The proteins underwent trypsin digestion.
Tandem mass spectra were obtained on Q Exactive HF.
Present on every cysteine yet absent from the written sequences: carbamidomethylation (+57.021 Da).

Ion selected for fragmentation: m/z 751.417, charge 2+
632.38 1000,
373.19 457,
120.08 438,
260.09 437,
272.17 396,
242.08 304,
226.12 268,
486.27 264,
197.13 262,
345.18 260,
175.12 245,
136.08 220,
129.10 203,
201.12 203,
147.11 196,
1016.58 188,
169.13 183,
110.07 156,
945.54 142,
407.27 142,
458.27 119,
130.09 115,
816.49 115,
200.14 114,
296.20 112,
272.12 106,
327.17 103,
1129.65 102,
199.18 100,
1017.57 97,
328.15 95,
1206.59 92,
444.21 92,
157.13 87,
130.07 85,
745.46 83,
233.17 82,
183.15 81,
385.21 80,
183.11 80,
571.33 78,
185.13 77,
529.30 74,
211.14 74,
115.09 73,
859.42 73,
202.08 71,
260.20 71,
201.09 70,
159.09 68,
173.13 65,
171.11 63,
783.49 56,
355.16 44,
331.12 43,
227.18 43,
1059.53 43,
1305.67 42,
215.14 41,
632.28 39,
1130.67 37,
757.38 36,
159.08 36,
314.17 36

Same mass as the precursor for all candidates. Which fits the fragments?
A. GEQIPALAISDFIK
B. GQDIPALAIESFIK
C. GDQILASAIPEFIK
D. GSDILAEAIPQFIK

Answer D: GSDILAEAIPQFIK. Looking at matched b and y ions, we get 3 for A, 3 for B, 3 for C and 11 for D.

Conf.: confident, 99%
Annotation:
ion	m/z
y1+	147.11
y2+	260.20
y3+	407.27
y5+	632.38
y6+	745.46
y7+	816.49
y8+	945.54
y9+	1016.58
y10+	1129.65
b3+	260.09
b8+	757.38
y1-H2O+	129.10
y1-NH3+	130.09
b3-H2O+	242.08
b4-H2O+	355.16
int. AEA	272.12
int. LAE	314.17
int. PQF	373.19
int. LAEA	385.21
int. IPQF	486.27
imm(F)	120.08